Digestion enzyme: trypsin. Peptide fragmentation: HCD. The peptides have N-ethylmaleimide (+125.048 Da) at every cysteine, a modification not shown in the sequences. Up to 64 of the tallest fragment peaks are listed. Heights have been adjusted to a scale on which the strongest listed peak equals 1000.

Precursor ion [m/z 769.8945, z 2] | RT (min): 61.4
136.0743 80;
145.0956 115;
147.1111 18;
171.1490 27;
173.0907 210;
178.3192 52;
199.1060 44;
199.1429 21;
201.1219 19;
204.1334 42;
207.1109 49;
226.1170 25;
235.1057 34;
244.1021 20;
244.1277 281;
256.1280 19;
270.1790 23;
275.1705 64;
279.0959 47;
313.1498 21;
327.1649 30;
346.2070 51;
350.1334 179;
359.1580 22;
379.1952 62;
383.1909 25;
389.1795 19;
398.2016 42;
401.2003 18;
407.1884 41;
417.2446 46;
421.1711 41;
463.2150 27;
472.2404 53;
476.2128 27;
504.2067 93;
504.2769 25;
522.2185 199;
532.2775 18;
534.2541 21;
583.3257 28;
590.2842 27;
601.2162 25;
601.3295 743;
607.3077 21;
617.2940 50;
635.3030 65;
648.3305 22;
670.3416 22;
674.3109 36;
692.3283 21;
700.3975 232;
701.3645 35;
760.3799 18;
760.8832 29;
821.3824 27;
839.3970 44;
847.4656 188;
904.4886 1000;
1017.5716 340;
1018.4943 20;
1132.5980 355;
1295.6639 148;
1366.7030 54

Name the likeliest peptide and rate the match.
TAAYDIGFVPSAAAGK (secure, 99%)

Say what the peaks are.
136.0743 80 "imm Y";
145.0956 115 "a2+";
147.1111 18 "y1+";
171.1490 27 "?";
173.0907 210 "b2+";
178.3192 52 "?";
199.1060 44 "?";
199.1429 21 "?";
201.1219 19 "?";
204.1334 42 "y2+";
207.1109 49 "int(AY-CO)";
226.1170 25 "b3-H2O+";
235.1057 34 "int(AY)";
244.1021 20 "?";
244.1277 281 "b3+";
256.1280 19 "int(PSA)";
270.1790 23 "?";
275.1705 64 "y3+";
279.0959 47 "int(YD)";
313.1498 21 "?";
327.1649 30 "int(PSAA)";
346.2070 51 "y4+";
350.1334 179 "int(AYD)";
359.1580 22 "?";
379.1952 62 "a4+";
383.1909 25 "?";
389.1795 19 "b4-H2O+";
398.2016 42 "int(PSAAA)";
401.2003 18 "?";
407.1884 41 "b4+";
417.2446 46 "y5+";
421.1711 41 "int(AAYD)";
463.2150 27 "int(AYDI)";
472.2404 53 "?";
476.2128 27 "?";
504.2067 93 "b5-H2O+";
504.2769 25 "y6+";
522.2185 199 "b5+";
532.2775 18 "?";
534.2541 21 "?";
583.3257 28 "y7-H2O+";
590.2842 27 "?";
601.2162 25 "?";
601.3295 743 "y7+";
607.3077 21 "a6+";
617.2940 50 "b6-H2O+";
635.3030 65 "b6+";
648.3305 22 "y13++";
670.3416 22 "?";
674.3109 36 "b7-H2O+";
692.3283 21 "b7+";
700.3975 232 "y8+";
701.3645 35 "?";
760.3799 18 "?";
760.8832 29 "p-H2O++";
821.3824 27 "b8-H2O+";
839.3970 44 "b8+";
847.4656 188 "y9+";
904.4886 1000 "y10+";
1017.5716 340 "y11+";
1018.4943 20 "?";
1132.5980 355 "y12+";
1295.6639 148 "y13+";
1366.7030 54 "y14+"

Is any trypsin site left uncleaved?
Zero.